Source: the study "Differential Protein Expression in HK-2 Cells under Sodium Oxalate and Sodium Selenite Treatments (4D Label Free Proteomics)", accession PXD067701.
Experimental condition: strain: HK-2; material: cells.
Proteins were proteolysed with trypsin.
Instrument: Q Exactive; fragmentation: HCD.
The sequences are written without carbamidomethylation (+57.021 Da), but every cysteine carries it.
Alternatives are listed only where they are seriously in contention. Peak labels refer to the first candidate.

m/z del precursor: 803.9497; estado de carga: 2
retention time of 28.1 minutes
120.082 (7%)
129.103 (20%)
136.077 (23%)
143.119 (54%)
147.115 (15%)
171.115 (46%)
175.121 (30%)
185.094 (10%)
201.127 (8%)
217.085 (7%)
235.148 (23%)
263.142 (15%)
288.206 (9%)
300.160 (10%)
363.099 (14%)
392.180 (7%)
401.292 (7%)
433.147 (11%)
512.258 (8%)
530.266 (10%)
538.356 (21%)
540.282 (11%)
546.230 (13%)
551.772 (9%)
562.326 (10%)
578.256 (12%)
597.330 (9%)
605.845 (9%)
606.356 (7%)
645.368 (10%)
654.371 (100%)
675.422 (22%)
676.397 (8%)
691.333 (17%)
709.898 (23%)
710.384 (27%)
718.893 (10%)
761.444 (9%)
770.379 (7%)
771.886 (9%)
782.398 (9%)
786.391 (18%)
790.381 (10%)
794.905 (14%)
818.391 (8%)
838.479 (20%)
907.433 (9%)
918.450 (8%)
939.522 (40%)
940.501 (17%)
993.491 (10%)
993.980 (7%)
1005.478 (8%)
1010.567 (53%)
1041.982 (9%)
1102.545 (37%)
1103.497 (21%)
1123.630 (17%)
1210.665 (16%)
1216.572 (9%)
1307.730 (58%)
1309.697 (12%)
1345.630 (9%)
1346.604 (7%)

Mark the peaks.
- immonium Y, 136.077
- a2, 143.119
- b2, 171.115
- y1, 175.121
- internal PS, 185.094
- internal SL, 201.127
- y2, 288.206
- b3, 300.160
- y3, 401.292
- y4, 538.356
- y9++, 562.326
- b6, 597.330
- y10++, 605.845
- y11-H2O++, 645.368
- y11++, 654.371
- y5, 675.422
- y12-H2O++, 709.898
- y12-NH3++, 710.384
- y12++, 718.893
- y6, 838.479
- y7, 939.522
- y8, 1010.567
- y9, 1123.630
- y10, 1210.665
- y11, 1307.730

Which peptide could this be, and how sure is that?
GIEPSLATYHHIIR (confidence 99%)

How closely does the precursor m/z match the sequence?
The m/z calculates to 803.9386, so the error is +13.8 ppm.